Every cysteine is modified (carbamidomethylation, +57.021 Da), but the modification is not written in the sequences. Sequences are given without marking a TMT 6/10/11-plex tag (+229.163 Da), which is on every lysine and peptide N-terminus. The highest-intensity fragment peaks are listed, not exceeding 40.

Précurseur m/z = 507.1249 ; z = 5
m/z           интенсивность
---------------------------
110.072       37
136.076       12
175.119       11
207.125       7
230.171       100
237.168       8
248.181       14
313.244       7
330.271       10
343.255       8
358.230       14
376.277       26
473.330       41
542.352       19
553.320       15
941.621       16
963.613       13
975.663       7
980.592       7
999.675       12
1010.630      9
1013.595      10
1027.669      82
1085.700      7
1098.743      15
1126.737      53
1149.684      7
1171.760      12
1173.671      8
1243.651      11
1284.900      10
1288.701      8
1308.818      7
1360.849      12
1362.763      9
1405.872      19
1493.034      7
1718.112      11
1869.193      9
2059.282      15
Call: QLAQKVPHKLNNPK, probability 99%
Calculated monoisotopic mass: 2530.5883 Da; Mass error: -0.1 ppm; Bonds covered: 9 of 13; From protein: U5 small nuclear ribonucleoprotein 200 kDa helicase (SNRNP200, O75643); Residues: 1870-1883; Organism: Homo sapiens
Peak identities: {"imm. H": 110.072, "tag ion": 230.171, "y2++": 237.168, "b1": 358.230, "y1": 376.277, "y2": 473.330, "b3": 542.352, "a5": 999.675, "b5": 1027.669, "a6": 1098.743, "b6": 1126.737, "y6": 1171.760, "y7": 1308.818, "b8": 1360.849, "y8": 1405.872, "b9": 1718.112, "b12": 2059.282}

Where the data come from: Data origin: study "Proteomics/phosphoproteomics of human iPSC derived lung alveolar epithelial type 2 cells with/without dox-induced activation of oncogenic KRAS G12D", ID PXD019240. The analysed material came from Homo sapiens. Sample details: strain: iPSC line with NKX2-1 GFP and SFTPC tdTomato reporters; material: iPSC-derived alveolar epithelial type 2 cells; genotype: doxycycline-inducible KRAS G12D in AAVS1; extract: whole proteome; tmt mix: doxycycline vs vehicle. enzyme=trypsin. Measured on Q Exactive HF-X. Where isotope peaks gave a fragment's charge, it was converted to its singly charged m/z.